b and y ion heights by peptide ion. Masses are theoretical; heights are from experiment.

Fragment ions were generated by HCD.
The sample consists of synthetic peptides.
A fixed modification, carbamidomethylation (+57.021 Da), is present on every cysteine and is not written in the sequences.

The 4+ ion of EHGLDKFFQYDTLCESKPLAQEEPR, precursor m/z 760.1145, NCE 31
> 175.119/4 <y1>
> 267.109/46 <b2>
> 272.172/49 <y2>
> 324.130/7 <b3>
> 329.661/1 <y5++>
> 340.672/1 <b6++>
> 401.214/6 <y3>
> 437.214/3 <b4>
> 470.248/33 <y8++>
> 481.901/3 <y12+++>
> 487.740/5 <b8++>
> 519.596/2 <y13+++>
> 530.257/8 <y4>
> 551.769/3 <b9++>
> 552.241/5 <b5>
> 577.812/9 <y10++>
> 633.301/6 <b10++>
> 642.333/5 <y11++>
> 658.315/11 <y5>
> 680.336/4 <b6>
> 688.662/2 <y17+++>
> 690.815/6 <b11++>
> 700.323/2 <b17+++>
> 722.348/33 <y12++>
> 729.353/25 <y6>
> 778.891/12 <y13++>
> 797.880/5 <b13++>
> 827.405/4 <b7>
> 829.406/19 <y20+++>
> 829.414/19 <y14++>
> 842.437/10 <y7>
> 867.748/2 <y21+++>
> 877.896/4 <b14++>
> 886.928/21 <y15++>
> 924.450/21 <y23+++>
> 939.489/100 <y8>
> 968.459/24 <y16++>
> 974.473/2 <b8>
> 985.933/2 <b16++>
> 1032.489/8 <y17++>
> 1067.584/5 <y9>
> 1102.532/2 <b9>
> 1106.023/4 <y18++>
> 1154.616/5 <y10>
> 1179.557/3 <y19++>
> 1265.595/2 <b10>
> 1283.659/2 <y11>
> 1380.622/2 <b11>
> 1443.690/2 <y12>

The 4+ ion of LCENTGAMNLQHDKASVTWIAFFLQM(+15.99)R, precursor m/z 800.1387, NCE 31
> 175.119/17 <y1>
> 274.122/80 <b2>
> 282.152/5 <y4++>
> 322.154/15 <y2>
> 355.686/13 <y5++>
> 403.165/19 <b3>
> 429.221/18 <y6++>
> 450.213/48 <y3>
> 464.739/4 <y7++>
> 517.208/8 <b4>
> 521.281/2 <y8++>
> 563.297/64 <y4>
> 614.321/1 <y9++>
> 618.255/9 <b5>
> 685.303/4 <b12++>
> 710.365/82 <y5>
> 719.667/8 <b19+++>
> 746.314/4 <b7>
> 757.361/6 <b20+++>
> 842.383/5 <b15++>
> 857.434/82 <y6>
> 885.898/3 <b16++>
> 894.449/2 <y23+++>
> 928.471/100 <y7>
> 932.463/3 <y24+++>
> 935.433/6 <b17++>
> 985.957/8 <b18++>
> 1008.479/3 <b26+++>
> 1041.555/21 <y8>
> 1078.996/11 <b19++>
> 1171.057/5 <b21++>
> 1227.634/7 <y9>
> 1328.682/4 <y10>

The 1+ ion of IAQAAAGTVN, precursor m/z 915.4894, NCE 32
> 133.061/9 <y1>
> 185.128/27 <b2>
> 232.129/26 <y2>
> 313.187/100 <b3>
> 333.177/4 <y3>
> 384.224/75 <b4>
> 390.198/5 <y4>
> 455.261/81 <b5>
> 461.235/12 <y5>
> 526.298/43 <b6>
> 532.273/9 <y6>
> 583.320/15 <b7>
> 603.310/5 <y7>
> 684.367/14 <b8>
> 783.436/4 <b9>

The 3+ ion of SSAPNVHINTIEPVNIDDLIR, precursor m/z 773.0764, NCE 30
> 175.071/6 <b2>
> 175.119/15 <y1>
> 246.108/4 <b3>
> 288.203/4 <y2>
> 401.287/11 <y3>
> 460.733/1 <b9++>
> 479.272/2 <y8++>
> 511.257/12 <b10++>
> 516.314/13 <y4>
> 527.798/65 <y9++>
> 556.273/2 <b6>
> 567.799/5 <b11++>
> 592.320/2 <y10++>
> 631.341/29 <y5>
> 680.846/4 <b13++>
> 693.331/7 <b7>
> 744.425/23 <y6>
> 806.416/11 <b8>
> 858.468/60 <y7>
> 881.478/3 <y15++>
> 920.458/6 <b9>
> 957.536/14 <y8>
> 1021.506/22 <b10>
> 1036.560/15 <y18++>
> 1054.589/100 <y9>
> 1072.079/3 <y19++>
> 1134.590/11 <b11>
> 1183.632/28 <y10>
> 1263.633/32 <b12>
> 1296.716/2 <y11>
> 1511.806/2 <y13>

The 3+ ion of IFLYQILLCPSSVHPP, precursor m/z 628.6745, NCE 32
> 213.123/40 <y2>
> 261.160/31 <b2>
> 350.182/16 <y3>
> 360.687/19 <y7++>
> 374.244/17 <b3>
> 440.703/15 <y8++>
> 536.283/5 <y5>
> 537.307/7 <b4>
> 623.315/12 <y6>
> 665.366/34 <b5>
> 720.367/100 <y7>
> 778.450/56 <b6>
> 880.398/21 <y8>
> 891.534/28 <b7>
> 993.482/12 <y9>
> 1106.566/10 <y10>